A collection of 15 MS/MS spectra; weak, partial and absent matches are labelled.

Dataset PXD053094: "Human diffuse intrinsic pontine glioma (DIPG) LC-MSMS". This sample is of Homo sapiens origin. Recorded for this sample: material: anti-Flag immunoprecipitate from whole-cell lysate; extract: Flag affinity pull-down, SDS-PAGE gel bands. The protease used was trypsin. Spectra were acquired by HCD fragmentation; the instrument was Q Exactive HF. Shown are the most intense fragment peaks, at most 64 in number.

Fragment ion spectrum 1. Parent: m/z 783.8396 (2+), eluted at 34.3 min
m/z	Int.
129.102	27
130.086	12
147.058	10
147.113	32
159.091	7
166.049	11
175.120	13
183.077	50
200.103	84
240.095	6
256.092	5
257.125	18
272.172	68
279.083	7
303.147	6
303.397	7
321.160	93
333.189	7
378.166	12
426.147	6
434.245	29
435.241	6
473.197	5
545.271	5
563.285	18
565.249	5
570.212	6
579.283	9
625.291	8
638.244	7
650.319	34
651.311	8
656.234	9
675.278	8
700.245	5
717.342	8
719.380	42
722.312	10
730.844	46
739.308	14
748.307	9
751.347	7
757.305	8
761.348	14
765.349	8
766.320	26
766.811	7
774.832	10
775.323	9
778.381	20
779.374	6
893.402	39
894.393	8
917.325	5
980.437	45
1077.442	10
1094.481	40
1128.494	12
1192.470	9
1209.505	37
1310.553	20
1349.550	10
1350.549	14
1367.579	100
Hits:
  AQGTDNSDQSEIC[+71.0371]K 0.90
What each peak is: 129.102 [y1-H2O]; 130.086 [y1-NH3]; 147.113 [y1]; 183.077 [b2-NH3]; 200.103 [b2]; 240.095 [b3-NH3]; 257.125 [b3]; 303.147 [y2-H2O]; 321.160 [y2]; 434.245 [y3]; 473.197 [b5]; 545.271 [y4-H2O]; 563.285 [y4]; 570.212 [b6-NH3]; 650.319 [y5]; 675.278 [y12-H2O++]; 739.308 [y13-H2O++]; 761.348 [y6-NH3]; 774.832 [precursor-H2O++]; 775.323 [precursor-NH3++]; 778.381 [y6]; 893.402 [y7]; 980.437 [y8]; 1077.442 [y9-NH3]; 1094.481 [y9]; 1192.470 [y10-NH3]; 1209.505 [y10]; 1310.553 [y11]; 1349.550 [y12-H2O]; 1350.549 [y12-NH3]; 1367.579 [y12]

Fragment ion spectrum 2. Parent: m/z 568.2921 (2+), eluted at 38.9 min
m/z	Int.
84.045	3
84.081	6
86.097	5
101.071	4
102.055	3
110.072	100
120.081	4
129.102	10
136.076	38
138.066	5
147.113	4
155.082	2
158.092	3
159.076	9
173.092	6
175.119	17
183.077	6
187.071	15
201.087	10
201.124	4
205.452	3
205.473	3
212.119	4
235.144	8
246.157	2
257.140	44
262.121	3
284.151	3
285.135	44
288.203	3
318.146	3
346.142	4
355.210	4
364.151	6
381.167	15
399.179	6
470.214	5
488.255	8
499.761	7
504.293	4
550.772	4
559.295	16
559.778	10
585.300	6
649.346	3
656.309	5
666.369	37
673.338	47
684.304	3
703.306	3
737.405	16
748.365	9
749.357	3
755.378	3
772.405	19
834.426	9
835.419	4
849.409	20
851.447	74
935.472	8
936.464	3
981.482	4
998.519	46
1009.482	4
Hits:
  HFNAPSH[+57.0215]IR 0.70
What each peak is: 86.097 [Imm-L/I]; 110.072 [Imm-H]; 120.081 [Imm-F]; 158.092 [y1-NH3]; 175.119 [y1]; 257.140 [a2]; 262.121 [int FN]; 285.135 [b2]; 288.203 [y2]; 381.167 [b3-H2O]; 399.179 [b3]; 470.214 [b4]; 499.761 [y8++]; 559.778 [precursor-NH3++]; 649.346 [y5-NH3]; 666.369 [y5]; 737.405 [y6]; 834.426 [y7-NH3]; 851.447 [y7]; 981.482 [y8-NH3]; 998.519 [y8]

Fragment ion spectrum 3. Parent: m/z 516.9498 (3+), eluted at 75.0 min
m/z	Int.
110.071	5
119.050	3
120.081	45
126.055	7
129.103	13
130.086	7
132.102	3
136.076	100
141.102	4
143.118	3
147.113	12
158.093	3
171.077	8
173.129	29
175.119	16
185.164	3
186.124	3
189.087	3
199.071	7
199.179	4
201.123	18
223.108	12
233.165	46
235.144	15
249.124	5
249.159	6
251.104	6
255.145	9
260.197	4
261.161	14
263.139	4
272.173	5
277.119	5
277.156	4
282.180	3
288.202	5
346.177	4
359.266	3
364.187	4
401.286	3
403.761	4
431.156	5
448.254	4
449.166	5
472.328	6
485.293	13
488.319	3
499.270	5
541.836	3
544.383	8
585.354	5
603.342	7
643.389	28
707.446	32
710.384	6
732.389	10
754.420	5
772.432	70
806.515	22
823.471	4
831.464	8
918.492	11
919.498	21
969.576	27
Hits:
  ESYSIYVYK[+57.0215]VLK 0.90
What each peak is: 129.103 [y1-H2O]; 130.086 [y1-NH3]; 136.076 [Imm-Y]; 147.113 [y1]; 189.087 [a2]; 199.071 [b2-H2O]; 260.197 [y2]; 346.177 [int YSI-H2O]; 359.266 [y3]; 364.187 [int YSI]; 403.761 [y6++]; 448.254 [int VYK[+57.0215]]; 449.166 [b4-H2O]; 485.293 [y7++]; 541.836 [y8++]; 544.383 [y4]; 585.354 [y9++]; 707.446 [y5]; 806.515 [y6]; 969.576 [y7]

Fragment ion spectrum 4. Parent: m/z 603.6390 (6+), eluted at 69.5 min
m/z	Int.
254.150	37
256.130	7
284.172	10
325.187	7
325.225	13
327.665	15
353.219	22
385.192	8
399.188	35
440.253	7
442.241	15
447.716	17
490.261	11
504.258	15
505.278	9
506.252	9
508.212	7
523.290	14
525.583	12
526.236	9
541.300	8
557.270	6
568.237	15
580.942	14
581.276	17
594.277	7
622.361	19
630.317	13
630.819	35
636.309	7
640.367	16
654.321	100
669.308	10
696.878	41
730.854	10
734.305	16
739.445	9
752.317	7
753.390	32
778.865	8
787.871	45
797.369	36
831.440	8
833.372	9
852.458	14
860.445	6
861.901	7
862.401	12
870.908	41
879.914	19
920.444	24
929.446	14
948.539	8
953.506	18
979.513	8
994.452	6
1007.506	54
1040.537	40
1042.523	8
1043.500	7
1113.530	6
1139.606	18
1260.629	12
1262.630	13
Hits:
  RPHDYQPLPGMSE[+57.0215]NPSVYVPGVVSTVVPDSAHK 0.20
  RPHDYQPLPGM[+57.0215]SENPSVYVPGVVSTVVPDSAHK 0.15
These differ only in where the modification sits.
What each peak is (top candidate): 254.150 [int VPG]; 284.172 [y2]; 327.665 [y6++]; 353.219 [int VPGV]; 399.188 [b6++]; 440.253 [int PGVVS]; 442.241 [y4]; 447.716 [b7++]; 504.258 [b8++]; 506.252 [b4]; 508.212 [int PDSAH]; 541.300 [int PGVVST]; 557.270 [y5]; 636.309 [y6-H2O]; 654.321 [y6]; 669.308 [b5]; 696.878 [y14++]; 753.390 [y7]; 797.369 [b6]; 852.458 [y8]; 953.506 [y9]; 979.513 [a8]; 1007.506 [b8]; 1040.537 [y10]; 1139.606 [y11]

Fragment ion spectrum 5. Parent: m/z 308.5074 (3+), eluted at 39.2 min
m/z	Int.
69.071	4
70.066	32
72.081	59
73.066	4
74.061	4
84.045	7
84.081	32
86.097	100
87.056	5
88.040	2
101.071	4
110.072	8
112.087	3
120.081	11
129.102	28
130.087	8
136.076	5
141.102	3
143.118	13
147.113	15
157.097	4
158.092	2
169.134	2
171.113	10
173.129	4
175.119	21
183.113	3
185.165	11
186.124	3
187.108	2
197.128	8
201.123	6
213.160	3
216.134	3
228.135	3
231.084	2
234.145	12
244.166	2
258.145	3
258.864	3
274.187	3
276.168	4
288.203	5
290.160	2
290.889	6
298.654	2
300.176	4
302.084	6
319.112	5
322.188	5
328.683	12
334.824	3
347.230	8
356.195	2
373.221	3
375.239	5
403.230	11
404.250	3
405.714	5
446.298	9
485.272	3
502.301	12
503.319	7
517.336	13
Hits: not identified

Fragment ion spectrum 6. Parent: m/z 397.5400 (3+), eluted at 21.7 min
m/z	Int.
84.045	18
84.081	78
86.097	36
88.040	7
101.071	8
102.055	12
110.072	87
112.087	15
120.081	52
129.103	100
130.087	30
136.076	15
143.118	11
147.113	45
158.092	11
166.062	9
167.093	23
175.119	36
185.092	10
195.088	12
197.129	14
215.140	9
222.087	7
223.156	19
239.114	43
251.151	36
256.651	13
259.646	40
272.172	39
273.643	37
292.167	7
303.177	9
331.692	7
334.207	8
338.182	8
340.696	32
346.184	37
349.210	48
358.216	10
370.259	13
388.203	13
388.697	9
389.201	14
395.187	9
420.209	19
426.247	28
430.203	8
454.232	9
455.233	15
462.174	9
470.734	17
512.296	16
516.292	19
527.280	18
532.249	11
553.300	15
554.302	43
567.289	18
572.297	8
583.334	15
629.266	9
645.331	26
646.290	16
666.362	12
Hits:
  HLTH[+57.0215]ENVQR 0.90
What each peak is: 84.045 [Imm-E-H2O]; 86.097 [Imm-L/I]; 101.071 [Imm-Q]; 102.055 [Imm-E]; 110.072 [Imm-H]; 112.087 [Imm-R-NH3]; 158.092 [y1-NH3]; 175.119 [y1]; 223.156 [a2]; 251.151 [b2]; 273.643 [b4++]; 303.177 [y2]; 395.187 [b6++]; 420.209 [y6++]; 470.734 [y7++]; 516.292 [y4]; 527.280 [y8++]; 645.331 [y5]

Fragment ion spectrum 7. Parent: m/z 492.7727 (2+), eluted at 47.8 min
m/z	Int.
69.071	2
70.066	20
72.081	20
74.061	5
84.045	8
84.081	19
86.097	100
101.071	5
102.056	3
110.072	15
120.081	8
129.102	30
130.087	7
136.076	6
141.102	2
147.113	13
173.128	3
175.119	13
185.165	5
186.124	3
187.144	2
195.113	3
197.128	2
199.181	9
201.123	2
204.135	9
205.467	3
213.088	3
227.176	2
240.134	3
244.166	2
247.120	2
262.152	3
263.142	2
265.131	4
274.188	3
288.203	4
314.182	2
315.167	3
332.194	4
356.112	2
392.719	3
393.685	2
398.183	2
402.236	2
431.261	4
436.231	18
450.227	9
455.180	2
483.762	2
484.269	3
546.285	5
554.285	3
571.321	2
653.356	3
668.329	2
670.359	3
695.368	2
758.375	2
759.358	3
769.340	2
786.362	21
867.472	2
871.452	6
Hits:
  LIT[-18.0106]EDVQGK 0.55
  LITE[-18.0106]DVQGK 0.30
These differ only in where the modification sits.
What each peak is (top candidate): 72.081 [Imm-V]; 84.045 [Imm-E-H2O]; 84.081 [Imm-K-NH3]; 86.097 [Imm-L/I]; 101.071 [Imm-Q]; 102.056 [Imm-E]; 129.102 [y1-H2O]; 130.087 [y1-NH3]; 147.113 [y1]; 186.124 [y2-H2O]; 197.128 [int IT[-18.0106]]; 199.181 [a2]; 204.135 [y2]; 213.088 [int T[-18.0106]E]; 227.176 [b2]; 265.131 [y5-NH3++]; 314.182 [y3-H2O]; 315.167 [y3-NH3]; 332.194 [y3]; 431.261 [y4]; 436.231 [y8++]; 483.762 [precursor-H2O++]; 546.285 [y5]; 554.285 [b5]; 653.356 [b6]; 758.375 [y7]; 871.452 [y8]

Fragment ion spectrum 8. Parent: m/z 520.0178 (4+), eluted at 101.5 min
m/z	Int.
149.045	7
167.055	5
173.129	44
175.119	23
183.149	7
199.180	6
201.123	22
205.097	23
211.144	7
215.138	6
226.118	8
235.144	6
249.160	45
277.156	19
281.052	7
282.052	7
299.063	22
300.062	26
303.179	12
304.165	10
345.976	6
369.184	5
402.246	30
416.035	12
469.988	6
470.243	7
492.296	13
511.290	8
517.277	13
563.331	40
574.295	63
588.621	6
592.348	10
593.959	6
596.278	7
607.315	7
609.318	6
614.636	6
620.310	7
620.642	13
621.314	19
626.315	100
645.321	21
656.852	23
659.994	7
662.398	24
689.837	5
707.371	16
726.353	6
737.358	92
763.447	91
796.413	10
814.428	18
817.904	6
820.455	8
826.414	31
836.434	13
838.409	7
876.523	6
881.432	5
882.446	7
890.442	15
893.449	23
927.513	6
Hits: unknown

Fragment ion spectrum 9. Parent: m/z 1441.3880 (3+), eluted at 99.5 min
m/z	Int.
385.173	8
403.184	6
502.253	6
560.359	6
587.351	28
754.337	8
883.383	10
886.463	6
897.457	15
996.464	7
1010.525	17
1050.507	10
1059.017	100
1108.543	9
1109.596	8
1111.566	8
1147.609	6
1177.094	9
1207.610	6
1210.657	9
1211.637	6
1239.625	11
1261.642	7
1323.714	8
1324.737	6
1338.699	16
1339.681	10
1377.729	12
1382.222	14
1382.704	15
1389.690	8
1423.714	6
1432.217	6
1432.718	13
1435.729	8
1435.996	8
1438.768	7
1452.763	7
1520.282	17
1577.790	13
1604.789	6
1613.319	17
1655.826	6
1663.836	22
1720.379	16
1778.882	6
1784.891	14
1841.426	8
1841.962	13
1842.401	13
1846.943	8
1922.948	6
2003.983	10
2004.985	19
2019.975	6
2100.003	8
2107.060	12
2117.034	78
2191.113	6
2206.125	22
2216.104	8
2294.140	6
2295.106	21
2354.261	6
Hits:
  FGYSDALELTADYLSPLIHVPPGC[+71.0371]STELNHLGYQFVQR 0.65
What each peak is: 560.359 [int PLIHV]; 754.337 [b7]; 883.383 [b8]; 897.457 [y7]; 996.464 [b9]; 1010.525 [y8]; 1050.507 [y18-NH3++]; 1059.017 [y18++]; 1108.543 [y19++]; 1147.609 [y9]; 1177.094 [y20++]; 1261.642 [y10]; 1338.699 [y23++]; 1382.222 [y24++]; 1435.729 [precursor-NH3+++]; 1438.768 [y25++]; 1520.282 [y26++]; 1577.790 [y27++]; 1604.789 [y13]; 1613.319 [y28++]; 1663.836 [y29++]; 1720.379 [y30++]; 1784.891 [y31++]; 1841.426 [y32++]; 1922.948 [y16]; 2019.975 [y17]; 2100.003 [y18-NH3]; 2107.060 [b19]; 2117.034 [y18]; 2206.125 [b20]; 2216.104 [y19]

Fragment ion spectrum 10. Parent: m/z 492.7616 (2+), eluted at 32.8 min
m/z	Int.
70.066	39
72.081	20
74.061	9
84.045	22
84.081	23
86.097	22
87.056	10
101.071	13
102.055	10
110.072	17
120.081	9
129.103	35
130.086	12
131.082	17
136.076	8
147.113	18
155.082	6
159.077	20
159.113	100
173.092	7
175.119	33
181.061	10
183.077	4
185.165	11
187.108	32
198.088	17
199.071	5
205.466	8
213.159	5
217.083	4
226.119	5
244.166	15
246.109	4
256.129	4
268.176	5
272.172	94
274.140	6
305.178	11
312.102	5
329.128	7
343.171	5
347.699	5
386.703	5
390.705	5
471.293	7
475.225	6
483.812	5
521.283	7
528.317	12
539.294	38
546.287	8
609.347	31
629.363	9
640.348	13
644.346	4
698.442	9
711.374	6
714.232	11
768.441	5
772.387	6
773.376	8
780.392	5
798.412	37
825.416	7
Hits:
  SVSATPGHTK 0.99
What each peak is: 70.066 [Imm-P]; 72.081 [Imm-V]; 74.061 [Imm-T]; 84.081 [Imm-K-NH3]; 110.072 [Imm-H]; 129.103 [y1-H2O]; 130.086 [y1-NH3]; 147.113 [y1]; 159.113 [a2]; 187.108 [b2]; 256.129 [b3-H2O]; 274.140 [b3]; 390.705 [y8-H2O++]; 521.283 [y5-H2O]; 539.294 [y5]; 640.348 [y6]; 711.374 [y7]; 798.412 [y8]

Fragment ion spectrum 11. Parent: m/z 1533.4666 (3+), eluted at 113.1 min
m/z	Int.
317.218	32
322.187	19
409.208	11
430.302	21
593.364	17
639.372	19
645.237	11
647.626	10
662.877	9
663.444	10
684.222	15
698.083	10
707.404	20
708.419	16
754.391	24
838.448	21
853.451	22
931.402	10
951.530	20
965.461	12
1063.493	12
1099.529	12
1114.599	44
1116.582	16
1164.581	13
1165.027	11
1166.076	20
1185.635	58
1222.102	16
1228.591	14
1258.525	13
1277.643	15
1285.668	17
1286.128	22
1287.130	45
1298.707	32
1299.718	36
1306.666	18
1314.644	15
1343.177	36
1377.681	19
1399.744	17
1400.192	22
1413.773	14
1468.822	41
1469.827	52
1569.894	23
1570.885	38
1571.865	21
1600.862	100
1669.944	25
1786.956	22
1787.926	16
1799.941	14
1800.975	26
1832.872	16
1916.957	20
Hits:
  DPITIVDVPAHLQN[+0.9840]SWESYYLEILMVTGLLAYIMNYIIGK with an M+1 precursor 0.55
  DPITIVDVPAHLQNSWESYYLEILMVTGLLAYIMNYIIGK with an M+2 precursor 0.30
A deamidated peptide is hard to tell from a heavier isotope of the unmodified one.
What each peak is (top candidate): 317.218 [y3]; 322.187 [int AHL]; 409.208 [b4-H2O]; 430.302 [y4]; 593.364 [y5]; 639.372 [b6]; 707.404 [y6]; 754.391 [b7]; 838.448 [y7]; 853.451 [b8]; 951.530 [y8]; 1114.599 [y9]; 1185.635 [y10]; 1222.102 [b21++]; 1298.707 [y11]; 1299.718 [y11 isotope]; 1343.177 [b23++]; 1399.744 [b13]; 1468.822 [y13]; 1469.827 [y13 isotope]; 1569.894 [y14]; 1570.885 [y14 isotope]; 1787.926 [b16]; 1916.957 [b17]

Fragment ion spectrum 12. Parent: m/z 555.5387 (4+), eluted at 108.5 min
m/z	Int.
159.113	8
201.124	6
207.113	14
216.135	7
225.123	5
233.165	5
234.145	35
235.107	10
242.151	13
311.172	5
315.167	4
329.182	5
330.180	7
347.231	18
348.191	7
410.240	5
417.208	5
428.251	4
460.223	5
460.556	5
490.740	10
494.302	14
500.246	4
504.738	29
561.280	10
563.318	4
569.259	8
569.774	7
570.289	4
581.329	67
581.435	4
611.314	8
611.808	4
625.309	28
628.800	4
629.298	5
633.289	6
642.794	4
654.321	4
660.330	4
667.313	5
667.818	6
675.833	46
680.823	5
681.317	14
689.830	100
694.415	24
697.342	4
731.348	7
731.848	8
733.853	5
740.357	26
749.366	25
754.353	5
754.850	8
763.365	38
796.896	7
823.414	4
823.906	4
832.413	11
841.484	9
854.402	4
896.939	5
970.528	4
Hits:
  LQSVQALTEIQEFISFISK plus a calcium ion in place of two protons (+37.947 Da), site not determined 0.90
What each peak is: 201.124 [int IS]; 207.113 [int SF-CO]; 216.135 [y2-H2O]; 225.123 [b2-NH3]; 234.145 [y2]; 235.107 [int SF]; 242.151 [b2]; 311.172 [b3-H2O]; 315.167 [int QSV]; 329.182 [b3]; 330.180 [int FIS-H2O]; 347.231 [y3]; 348.191 [int FIS]; 410.240 [b4-H2O]; 428.251 [b4]; 494.302 [y4]; 504.738 [y8++]; 563.318 [y5-H2O]; 581.329 [y5]; 625.309 [y10++]; 680.823 [y11-H2O++]; 681.317 [y11-NH3++]; 689.830 [y11++]; 694.415 [y6]; 731.348 [y12-H2O++]; 731.848 [y12-NH3++]; 740.357 [y12++]; 796.896 [y13++]; 823.414 [y14-H2O++]; 823.906 [y14-NH3++]; 832.413 [y14++]; 841.484 [b8]; 970.528 [b9]

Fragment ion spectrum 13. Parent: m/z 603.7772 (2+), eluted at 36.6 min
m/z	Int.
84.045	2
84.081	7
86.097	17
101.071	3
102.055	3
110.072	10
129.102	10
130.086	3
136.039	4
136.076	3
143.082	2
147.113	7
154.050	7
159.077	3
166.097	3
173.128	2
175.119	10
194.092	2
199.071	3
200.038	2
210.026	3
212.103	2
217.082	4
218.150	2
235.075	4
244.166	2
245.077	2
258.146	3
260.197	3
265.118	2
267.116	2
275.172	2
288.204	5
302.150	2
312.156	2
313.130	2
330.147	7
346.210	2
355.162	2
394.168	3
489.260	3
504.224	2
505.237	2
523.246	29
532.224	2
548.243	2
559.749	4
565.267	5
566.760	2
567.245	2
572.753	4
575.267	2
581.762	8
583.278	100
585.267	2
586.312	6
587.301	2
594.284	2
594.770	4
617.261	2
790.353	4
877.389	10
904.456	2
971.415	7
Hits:
  ESLSE[+57.0215]EEAQK 0.30
  ESLSEE[+57.0215]EAQK 0.20
  ESLSEEE[+57.0215]AQK 0.20
These differ only in where the modification sits.
What each peak is (top candidate): 84.045 [Imm-E-H2O]; 84.081 [Imm-K-NH3]; 86.097 [Imm-L/I]; 101.071 [Imm-Q]; 102.055 [a1]; 129.102 [y1-H2O]; 130.086 [y1-NH3]; 147.113 [y1]; 199.071 [b2-H2O]; 217.082 [b2]; 258.146 [y2-NH3]; 275.172 [y2]; 312.156 [b3-H2O]; 346.210 [y3]; 594.770 [precursor-H2O++]; 790.353 [y6]; 877.389 [y7]

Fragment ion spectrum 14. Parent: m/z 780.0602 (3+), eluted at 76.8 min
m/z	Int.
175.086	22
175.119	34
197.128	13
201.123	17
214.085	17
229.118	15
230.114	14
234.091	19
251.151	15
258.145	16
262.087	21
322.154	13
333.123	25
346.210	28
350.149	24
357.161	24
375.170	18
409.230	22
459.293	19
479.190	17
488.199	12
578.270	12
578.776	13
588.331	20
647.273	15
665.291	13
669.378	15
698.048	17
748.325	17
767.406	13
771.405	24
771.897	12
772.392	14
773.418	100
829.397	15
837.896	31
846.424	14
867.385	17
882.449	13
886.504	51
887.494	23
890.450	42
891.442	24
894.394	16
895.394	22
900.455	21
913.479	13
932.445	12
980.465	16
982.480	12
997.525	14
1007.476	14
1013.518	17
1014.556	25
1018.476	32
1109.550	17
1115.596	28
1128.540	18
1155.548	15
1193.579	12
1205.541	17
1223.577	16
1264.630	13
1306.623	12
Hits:
  C[+71.0371]SLALPHDESVTQLGQELAQK 0.75
What each peak is: 234.091 [a2]; 258.145 [y2-NH3]; 262.087 [b2]; 346.210 [y3]; 350.149 [int PHD]; 357.161 [b3-H2O]; 375.170 [b3]; 459.293 [y4]; 479.190 [int PHDE]; 588.331 [y5]; 665.291 [int PHDESV]; 773.418 [y7]; 886.504 [y8]; 890.450 [y16++]; 997.525 [y9-NH3]; 1014.556 [y9]; 1115.596 [y10]; 1223.577 [b11]; 1306.623 [b12-H2O]

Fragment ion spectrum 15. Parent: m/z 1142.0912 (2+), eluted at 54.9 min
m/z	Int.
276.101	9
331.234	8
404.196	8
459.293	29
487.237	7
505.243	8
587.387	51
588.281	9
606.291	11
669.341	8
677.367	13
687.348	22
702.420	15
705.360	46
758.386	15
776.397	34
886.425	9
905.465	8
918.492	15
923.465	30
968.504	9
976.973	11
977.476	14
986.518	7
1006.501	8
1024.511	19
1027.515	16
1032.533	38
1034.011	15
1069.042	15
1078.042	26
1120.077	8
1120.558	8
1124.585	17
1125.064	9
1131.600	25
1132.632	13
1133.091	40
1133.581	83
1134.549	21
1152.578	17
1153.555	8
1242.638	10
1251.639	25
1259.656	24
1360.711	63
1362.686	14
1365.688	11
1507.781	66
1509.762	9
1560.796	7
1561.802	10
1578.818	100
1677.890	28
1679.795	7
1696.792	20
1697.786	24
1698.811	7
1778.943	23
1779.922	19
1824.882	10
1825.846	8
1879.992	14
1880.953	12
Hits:
  KTC[+71.0371]TTVAFTQVNSEDKGALAK 0.90
What each peak is: 276.101 [int TC[+71.0371]]; 331.234 [y3]; 404.196 [b3]; 459.293 [y5]; 487.237 [b4-H2O]; 505.243 [b4]; 587.387 [y6]; 588.281 [b5-H2O]; 606.291 [b5]; 677.367 [a6]; 687.348 [b6-H2O]; 702.420 [y7]; 705.360 [b6]; 758.386 [b7-H2O]; 776.397 [b7]; 905.465 [b8-H2O]; 918.492 [y9]; 923.465 [b8]; 976.973 [b18++]; 977.476 [b18++ isotope]; 1006.501 [b9-H2O]; 1024.511 [b9]; 1027.515 [y19++]; 1032.533 [y10]; 1069.042 [b20++]; 1078.042 [y20++]; 1124.585 [a10]; 1131.600 [y11]; 1133.091 [precursor-H2O++]; 1133.581 [precursor-NH3++]; 1134.549 [b10-H2O]; 1152.578 [b10]; 1242.638 [y12-NH3]; 1251.639 [b11]; 1259.656 [y12]; 1360.711 [y13]; 1365.688 [b12]; 1507.781 [y14]; 1560.796 [y15-H2O]; 1561.802 [y15-NH3]; 1578.818 [y15]; 1677.890 [y16]; 1696.792 [b15]; 1697.786 [b15 isotope]; 1778.943 [y17]; 1824.882 [b16]; 1879.992 [y18]